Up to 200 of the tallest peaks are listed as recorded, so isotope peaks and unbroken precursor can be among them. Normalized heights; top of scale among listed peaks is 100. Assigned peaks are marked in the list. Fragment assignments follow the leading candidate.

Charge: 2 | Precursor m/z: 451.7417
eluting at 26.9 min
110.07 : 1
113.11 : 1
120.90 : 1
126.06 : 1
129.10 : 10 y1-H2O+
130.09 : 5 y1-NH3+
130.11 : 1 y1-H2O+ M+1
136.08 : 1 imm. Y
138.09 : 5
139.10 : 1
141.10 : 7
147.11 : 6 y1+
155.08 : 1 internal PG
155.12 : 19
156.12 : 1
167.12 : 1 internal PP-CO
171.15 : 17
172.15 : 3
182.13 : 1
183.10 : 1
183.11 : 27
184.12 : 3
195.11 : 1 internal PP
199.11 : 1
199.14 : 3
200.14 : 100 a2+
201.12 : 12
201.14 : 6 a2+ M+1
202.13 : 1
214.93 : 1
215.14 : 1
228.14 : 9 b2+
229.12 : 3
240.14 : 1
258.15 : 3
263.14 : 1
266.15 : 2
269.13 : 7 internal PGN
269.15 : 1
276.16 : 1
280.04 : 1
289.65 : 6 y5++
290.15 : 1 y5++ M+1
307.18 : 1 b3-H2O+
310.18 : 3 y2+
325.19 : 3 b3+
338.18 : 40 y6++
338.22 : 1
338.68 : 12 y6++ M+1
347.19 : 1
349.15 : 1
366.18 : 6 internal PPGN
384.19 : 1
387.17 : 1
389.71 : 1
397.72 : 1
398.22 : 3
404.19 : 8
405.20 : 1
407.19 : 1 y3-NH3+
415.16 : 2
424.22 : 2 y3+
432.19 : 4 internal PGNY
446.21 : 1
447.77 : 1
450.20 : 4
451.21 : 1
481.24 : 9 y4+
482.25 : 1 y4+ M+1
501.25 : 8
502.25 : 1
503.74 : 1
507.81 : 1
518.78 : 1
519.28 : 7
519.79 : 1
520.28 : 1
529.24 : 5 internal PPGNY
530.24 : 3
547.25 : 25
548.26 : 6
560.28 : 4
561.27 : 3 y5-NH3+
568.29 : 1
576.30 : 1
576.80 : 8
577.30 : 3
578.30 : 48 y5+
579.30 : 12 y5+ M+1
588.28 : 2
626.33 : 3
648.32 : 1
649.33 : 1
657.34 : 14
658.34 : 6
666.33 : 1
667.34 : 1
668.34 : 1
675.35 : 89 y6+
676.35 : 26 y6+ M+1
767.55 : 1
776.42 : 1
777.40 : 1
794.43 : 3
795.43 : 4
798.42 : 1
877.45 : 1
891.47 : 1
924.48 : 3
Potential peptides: {"NLPPGNYK": 0.99}
Modified residues: none | Calculated monoisotopic mass: 901.4658 Da | Cleavages seen: 6 of 7 | Taxon: Homo sapiens | Observed mass: 901.469 Da

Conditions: The biological material was derived from Homo sapiens. Fragmented by HCD.